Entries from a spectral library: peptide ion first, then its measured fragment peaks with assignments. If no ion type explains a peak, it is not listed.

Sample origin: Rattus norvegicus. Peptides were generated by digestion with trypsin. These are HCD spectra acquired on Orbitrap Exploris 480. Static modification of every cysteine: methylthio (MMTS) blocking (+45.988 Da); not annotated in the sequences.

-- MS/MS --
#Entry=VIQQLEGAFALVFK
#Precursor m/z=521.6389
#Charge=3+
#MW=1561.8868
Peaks
120.08, 999 [Imm-F]
577.37, 409 [y5]
724.44, 367 [y6]
852.50, 360 [y8]
294.18, 293 [y2]
469.28, 281 [b4]
185.16, 253 [a2]
257.12, 242 [internal QQ]
506.33, 239 [y4]
341.22, 206 [b3]
393.25, 196 [y3]
213.16, 192 [b2]
147.11, 149 [y1]
981.54, 131 [y9]
191.12, 114 [internal AF-28]
582.36, 102 [b5]
129.10, 99 [y1-18]
768.43, 93 [b7]
219.11, 87 [internal AF]
242.15, 86 [internal IQ]
130.09, 80 [y1-17]
284.20, 77 [internal ALV]
667.37, 76 [y12-17^2]
362.72, 74 [y6^2]
795.47, 59 [y7]
Conf.: 0.99

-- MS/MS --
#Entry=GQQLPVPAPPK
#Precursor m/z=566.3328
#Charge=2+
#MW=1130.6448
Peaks
705.43, 999 [y7]
341.22, 672 [y3]
314.15, 495 [b3]
186.09, 453 [b2]
509.31, 410 [y5]
129.10, 180 [y1-18]
169.06, 178 [b2-17]
147.11, 166 [y1]
297.12, 163 [b3-17]
427.23, 97 [b4]
244.17, 86 [y2]
Conf.: 0.99